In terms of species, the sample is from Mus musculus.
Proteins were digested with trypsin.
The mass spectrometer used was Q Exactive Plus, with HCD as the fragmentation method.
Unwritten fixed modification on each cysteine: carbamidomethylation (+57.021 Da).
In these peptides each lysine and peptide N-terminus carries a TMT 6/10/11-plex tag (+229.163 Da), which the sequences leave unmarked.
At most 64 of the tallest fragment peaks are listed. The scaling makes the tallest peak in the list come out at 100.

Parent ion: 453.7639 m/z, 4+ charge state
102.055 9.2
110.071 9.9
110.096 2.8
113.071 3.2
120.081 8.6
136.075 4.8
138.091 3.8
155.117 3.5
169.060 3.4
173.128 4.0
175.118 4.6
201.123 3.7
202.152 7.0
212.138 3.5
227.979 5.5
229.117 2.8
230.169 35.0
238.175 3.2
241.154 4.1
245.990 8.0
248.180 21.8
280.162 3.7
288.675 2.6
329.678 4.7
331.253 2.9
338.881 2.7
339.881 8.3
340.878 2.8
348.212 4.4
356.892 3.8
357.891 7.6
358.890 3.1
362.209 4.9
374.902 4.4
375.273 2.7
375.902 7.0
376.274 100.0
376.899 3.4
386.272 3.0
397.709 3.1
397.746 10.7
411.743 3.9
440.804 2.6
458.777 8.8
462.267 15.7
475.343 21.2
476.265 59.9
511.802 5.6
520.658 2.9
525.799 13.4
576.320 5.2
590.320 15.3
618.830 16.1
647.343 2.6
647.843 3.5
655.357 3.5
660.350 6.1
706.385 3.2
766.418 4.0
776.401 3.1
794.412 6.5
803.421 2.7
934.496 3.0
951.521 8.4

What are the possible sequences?
RW(kyn)FVEVEGTVK (90%)

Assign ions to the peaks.
102.055 (E immonium), 120.081 (F immonium), 173.128 (int TV-CO), 201.123 (int TV), 229.117 (int VE), 230.169 (intact tag), 238.175 (y2++), 280.162 (b2-NH3++), 288.675 (b2++), 362.209 (b3++), 376.274 (y1), 386.272 (b1), 411.743 (b4++), 475.343 (y2), 476.265 (b5++), 525.799 (b6++), 590.320 (b7++), 618.830 (b8++), 660.350 (b9-H2O++), 706.385 (b3-NH3), 934.496 (b5-NH3), 951.521 (b5)

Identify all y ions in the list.
y1 and y2.

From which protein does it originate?
Acetyl-CoA carboxylase 1 (Acaca, Q5SWU9), residues 2249 to 2259.

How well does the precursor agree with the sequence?
Error -4.5 ppm vs. calculated m/z 453.7660.

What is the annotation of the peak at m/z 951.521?
m/z 951.521 represents b5, namely the first 5 residues (RWFVE), charge 1+.